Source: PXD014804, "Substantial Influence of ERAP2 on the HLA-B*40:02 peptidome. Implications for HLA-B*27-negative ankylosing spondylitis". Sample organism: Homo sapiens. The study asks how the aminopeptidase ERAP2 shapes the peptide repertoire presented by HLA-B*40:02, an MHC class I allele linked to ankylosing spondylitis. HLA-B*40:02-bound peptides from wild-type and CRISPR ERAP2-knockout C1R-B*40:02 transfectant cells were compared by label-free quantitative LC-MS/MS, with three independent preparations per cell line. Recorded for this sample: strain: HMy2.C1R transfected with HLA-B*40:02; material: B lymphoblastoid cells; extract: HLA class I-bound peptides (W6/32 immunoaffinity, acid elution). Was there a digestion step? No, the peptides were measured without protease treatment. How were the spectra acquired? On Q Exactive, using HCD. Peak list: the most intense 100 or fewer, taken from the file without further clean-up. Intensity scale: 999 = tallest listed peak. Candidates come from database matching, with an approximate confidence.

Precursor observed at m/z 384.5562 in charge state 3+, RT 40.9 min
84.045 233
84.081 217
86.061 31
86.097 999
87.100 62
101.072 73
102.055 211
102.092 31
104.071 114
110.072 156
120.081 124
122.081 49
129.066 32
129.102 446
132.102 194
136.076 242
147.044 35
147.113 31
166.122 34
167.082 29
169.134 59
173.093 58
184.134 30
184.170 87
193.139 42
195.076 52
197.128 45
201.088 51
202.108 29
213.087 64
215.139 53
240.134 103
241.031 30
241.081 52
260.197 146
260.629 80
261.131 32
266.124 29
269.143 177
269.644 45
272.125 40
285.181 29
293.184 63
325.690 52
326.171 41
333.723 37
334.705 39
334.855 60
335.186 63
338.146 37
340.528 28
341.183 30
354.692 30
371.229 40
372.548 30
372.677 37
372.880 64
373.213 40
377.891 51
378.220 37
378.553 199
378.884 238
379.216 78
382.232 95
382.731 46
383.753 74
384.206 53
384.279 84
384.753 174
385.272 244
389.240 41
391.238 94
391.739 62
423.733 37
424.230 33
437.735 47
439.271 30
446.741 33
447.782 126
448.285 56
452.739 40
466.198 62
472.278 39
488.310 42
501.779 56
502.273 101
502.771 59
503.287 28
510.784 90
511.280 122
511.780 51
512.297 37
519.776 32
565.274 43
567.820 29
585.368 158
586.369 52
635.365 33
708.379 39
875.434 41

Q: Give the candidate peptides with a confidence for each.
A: QELDRLHKL (confidence 99%)

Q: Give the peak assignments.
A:
86.10: L/I immonium
378.88: p-NH3 3+
84.05: E-H2O immonium
84.08: K-NH3 immonium
102.06: E immonium
378.55: p-H2O 3+
132.10: y1
110.07: H immonium
260.20: y2
447.78: y7 2+
502.27: b8-NH3 2+
382.23: y6-H2O 2+
391.24: y6 2+
510.78: b8 2+
379.22: p-NH3 3+ iso1
101.07: a1
391.74: y6 2+ iso1
87.10: L/I immonium iso1
502.77: b8-NH3 2+ iso1
501.78: b8-H2O 2+
448.29: y7 2+ iso1
241.08: b2-NH3
437.74: b7-H2O 2+
382.73: y6-H2O 2+ iso1
875.43: b7-NH3
512.30: y8 2+
333.72: y5 2+
446.74: b7 2+
439.27: y7-NH3 2+

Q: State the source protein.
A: Sodium channel and clathrin linker 1 (SCLT1, Q96NL6), residues 156 to 164.

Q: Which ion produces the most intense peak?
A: That's L/I immonium at m/z 86.097, in other words the immonium ion of leucine or isoleucine.

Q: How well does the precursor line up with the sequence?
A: +0.8 ppm, based on a calculated m/z of 384.5559.